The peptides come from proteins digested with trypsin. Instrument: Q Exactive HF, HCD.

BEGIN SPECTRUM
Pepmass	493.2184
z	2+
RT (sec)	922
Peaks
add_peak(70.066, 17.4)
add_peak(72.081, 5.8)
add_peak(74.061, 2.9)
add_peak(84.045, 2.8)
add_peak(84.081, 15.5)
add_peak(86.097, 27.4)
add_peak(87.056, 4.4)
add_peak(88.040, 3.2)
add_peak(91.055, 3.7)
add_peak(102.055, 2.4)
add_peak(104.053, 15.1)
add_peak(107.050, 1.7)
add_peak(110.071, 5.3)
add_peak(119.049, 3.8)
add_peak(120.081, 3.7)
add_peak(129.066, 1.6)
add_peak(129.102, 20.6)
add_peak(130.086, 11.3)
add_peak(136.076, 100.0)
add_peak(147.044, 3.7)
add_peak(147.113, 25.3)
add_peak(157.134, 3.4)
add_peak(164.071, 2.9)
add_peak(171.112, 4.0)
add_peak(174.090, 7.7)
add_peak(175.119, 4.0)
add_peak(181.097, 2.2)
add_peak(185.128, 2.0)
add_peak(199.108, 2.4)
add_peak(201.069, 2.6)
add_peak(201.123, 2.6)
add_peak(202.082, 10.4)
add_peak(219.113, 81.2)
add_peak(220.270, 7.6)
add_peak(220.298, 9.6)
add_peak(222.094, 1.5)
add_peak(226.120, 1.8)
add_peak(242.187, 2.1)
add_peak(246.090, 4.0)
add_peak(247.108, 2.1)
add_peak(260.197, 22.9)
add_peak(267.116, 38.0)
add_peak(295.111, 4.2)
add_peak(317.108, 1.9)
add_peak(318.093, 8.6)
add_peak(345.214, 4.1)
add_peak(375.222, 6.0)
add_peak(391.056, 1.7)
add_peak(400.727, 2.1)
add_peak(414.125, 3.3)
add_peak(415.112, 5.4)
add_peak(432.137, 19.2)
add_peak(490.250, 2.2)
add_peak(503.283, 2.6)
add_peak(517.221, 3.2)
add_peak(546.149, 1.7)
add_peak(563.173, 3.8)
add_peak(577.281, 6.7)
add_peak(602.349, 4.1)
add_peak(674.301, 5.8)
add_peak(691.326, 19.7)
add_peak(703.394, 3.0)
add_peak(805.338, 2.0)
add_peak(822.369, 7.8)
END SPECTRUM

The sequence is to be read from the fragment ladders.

A neutral mass of 984.422 Da follows from the precursor at m/z 493.2184 with charge 2+.

y ladder, read from the C-terminal end, beginning with water plus a proton (19.018):
y1 147.113: +128.095 = K
y2 260.197: +113.084 = L/I
y3 375.222: +115.025 = D
y4 490.250: +115.028 = D
y5 577.281: +87.031 = S
y6 691.326: +114.045 = N
y7 822.369: +131.043 = M
Subtracting the last y ion from MH+: 163.06 = Y

The matching sequence is YMNSDDIK, which has a calculated mass of 984.422 Da. The steps do not tell L from I, so the letters chosen there are not shown by the ladders.

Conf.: 99%
Peak identities: 84.081 Imm-K-NH3 | 86.097 Imm-L/I | 87.056 Imm-N | 88.040 Imm-D | 104.053 Imm-M | 129.102 y1-H2O | 130.086 y1-NH3 | 136.076 Imm-Y | 147.113 y1 | 202.082 int NS | 242.187 y2-H2O | 246.090 int MN | 260.197 y2 | 267.116 a2 | 295.111 b2 | 317.108 int NSD | 318.093 int SDD | 375.222 y3 | 432.137 int NSDD | 490.250 y4 | 577.281 y5 | 674.301 y6-NH3 | 691.326 y6 | 805.338 y7-NH3 | 822.369 y7